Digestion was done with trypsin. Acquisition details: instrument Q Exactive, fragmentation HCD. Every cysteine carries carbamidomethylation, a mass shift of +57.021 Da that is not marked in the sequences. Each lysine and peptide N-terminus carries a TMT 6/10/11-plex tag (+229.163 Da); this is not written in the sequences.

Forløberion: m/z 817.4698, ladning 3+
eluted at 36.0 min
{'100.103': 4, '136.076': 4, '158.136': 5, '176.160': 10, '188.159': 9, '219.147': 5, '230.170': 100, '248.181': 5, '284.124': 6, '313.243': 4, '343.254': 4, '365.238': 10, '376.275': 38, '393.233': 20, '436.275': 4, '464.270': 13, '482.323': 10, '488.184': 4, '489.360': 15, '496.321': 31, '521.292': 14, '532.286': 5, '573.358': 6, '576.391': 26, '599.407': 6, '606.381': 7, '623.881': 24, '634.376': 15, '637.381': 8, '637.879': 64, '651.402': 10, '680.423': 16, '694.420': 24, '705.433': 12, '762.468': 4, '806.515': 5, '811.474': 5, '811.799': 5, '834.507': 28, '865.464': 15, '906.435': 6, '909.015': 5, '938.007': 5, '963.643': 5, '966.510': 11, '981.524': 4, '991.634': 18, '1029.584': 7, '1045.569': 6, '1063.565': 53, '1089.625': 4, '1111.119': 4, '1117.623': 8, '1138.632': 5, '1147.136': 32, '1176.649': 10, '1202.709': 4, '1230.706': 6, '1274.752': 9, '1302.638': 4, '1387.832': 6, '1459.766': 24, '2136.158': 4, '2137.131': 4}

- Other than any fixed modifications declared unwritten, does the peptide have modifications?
  No, none.

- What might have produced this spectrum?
  YAGLKPGELPTCESLK
Probability: 0.99
Runners-up: -

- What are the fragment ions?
  376.275 [y1]; 489.360 [y2]; 576.391 [y3]; 705.433 [y4]; 865.464 [y5]; 966.510 [y6]; 1063.565 [y7]; 532.286 [y7(2+)]; 1176.649 [y8]; 1459.766 [y11]; 909.015 [y12(2+)]; 1029.584 [y15(2+)]; 393.233 [b1]; 464.270 [b2]; 521.292 [b3]; 634.376 [b4]; 991.634 [b5]; 496.321 [b5(2+)]; 573.358 [b7(2+)]; 1274.752 [b8]; 637.879 [b8(2+)]; 1387.832 [b9]; 694.420 [b9(2+)]; 938.007 [b13(2+)]; 981.524 [b14(2+)]; 365.238 [a1]; 436.275 [a2]; 606.381 [a4]; 963.643 [a5]; 811.799 [precursor-NH3(3+)]; 284.124 [int(PGE)]; 488.184 [int(PTCE)]; 599.407 [int(AGLK)]; 136.076 [immonium Y]; 230.170 [tag ion]

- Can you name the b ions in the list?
  b1, b2, b3, b4, b5, b7, b8, b9, b13 and b14.

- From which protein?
  Phosphoglycerate mutase 2 (PGAM2, P15259), residues 142 to 157.

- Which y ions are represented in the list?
  y1, y2, y3, y4, y5, y6, y7, y8, y11, y12 and y15.